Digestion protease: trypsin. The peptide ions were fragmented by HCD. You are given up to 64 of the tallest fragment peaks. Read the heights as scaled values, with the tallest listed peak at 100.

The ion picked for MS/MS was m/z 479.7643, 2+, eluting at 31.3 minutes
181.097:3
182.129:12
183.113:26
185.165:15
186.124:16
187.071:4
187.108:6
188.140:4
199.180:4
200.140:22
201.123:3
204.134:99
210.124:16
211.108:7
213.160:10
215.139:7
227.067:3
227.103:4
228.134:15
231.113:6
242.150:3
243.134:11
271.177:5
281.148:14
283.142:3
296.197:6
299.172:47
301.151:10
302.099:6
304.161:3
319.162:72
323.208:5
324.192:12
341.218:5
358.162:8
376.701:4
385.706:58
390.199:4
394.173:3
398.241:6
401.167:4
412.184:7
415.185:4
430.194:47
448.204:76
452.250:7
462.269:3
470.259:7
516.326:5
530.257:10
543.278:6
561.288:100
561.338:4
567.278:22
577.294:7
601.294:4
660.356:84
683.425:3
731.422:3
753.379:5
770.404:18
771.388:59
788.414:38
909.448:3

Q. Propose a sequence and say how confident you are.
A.
1. GIQVIEDGK 0.99

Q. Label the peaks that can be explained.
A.
- y2, 204.134
- y3, 319.162
- y4, 448.204
- y5, 561.288
- y5(2+), 281.148
- y6, 660.356
- y7, 788.414
- b3, 299.172
- b4, 398.241
- y2-H2O, 186.124
- y2-NH3, 187.108
- y3-H2O, 301.151
- y4-H2O, 430.194
- y5-H2O, 543.278
- y7-H2O, 770.404
- y7-NH3, 771.388
- y7-H2O(2+), 385.706
- a3, 271.177
- VI-CO internal, 185.165
- QV-CO internal, 200.140
- VI internal, 213.160
- IE-CO internal, 215.139
- QV internal, 228.134
- IQ internal, 242.150
- IE internal, 243.134
- EDG internal, 302.099
- IQV internal, 341.218
- IED internal, 358.162
- IEDG internal, 415.185
- QVIE internal, 470.259